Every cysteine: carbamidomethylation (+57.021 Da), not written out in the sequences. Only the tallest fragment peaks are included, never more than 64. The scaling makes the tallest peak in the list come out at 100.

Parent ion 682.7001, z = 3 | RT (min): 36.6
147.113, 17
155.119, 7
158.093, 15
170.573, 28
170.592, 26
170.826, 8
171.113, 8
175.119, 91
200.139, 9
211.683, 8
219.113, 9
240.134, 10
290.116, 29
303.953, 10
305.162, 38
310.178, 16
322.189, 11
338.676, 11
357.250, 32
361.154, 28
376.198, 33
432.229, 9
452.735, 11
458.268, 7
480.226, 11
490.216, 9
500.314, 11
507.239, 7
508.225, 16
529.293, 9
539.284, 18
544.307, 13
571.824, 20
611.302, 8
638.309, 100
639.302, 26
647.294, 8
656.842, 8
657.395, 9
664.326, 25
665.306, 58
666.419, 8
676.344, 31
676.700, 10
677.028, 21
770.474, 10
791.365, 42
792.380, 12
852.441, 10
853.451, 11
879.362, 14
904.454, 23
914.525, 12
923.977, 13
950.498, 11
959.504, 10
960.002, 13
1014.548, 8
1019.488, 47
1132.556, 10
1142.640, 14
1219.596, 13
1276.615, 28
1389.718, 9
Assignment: KASEKLLGSIDIDHTQYK (prob. 99%)
Elemental formula: C90H148N24O30
Backbone bonds with an ion: 14 of 17
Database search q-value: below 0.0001
Precursor neutral mass: 2045.078 Da
Order taken from the database: S3-K5, T15-Q16
Ion assignments:
mz,ion
147.113,y1
200.139,b2
310.178,y2
338.676,y5 2+
452.735,y7 2+
539.284,y4
544.307,b5
571.824,b11 2+
657.395,b6
676.344,y5
676.700,parent-H2O 3+
677.028,parent-NH3 3+
770.474,b7
791.365,y6
904.454,y7
914.525,b9
923.977,y16 2+
950.498,b17 2+
959.504,y17 2+
960.002,y17 2+ iso1
1019.488,y8
1132.556,y9
1142.640,b11
1219.596,y10
1276.615,y11
1389.718,y12

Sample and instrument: Species of origin: Mus musculus. Proteolysis was carried out with trypsin. Instrument: Q Exactive HF (fragmentation by HCD).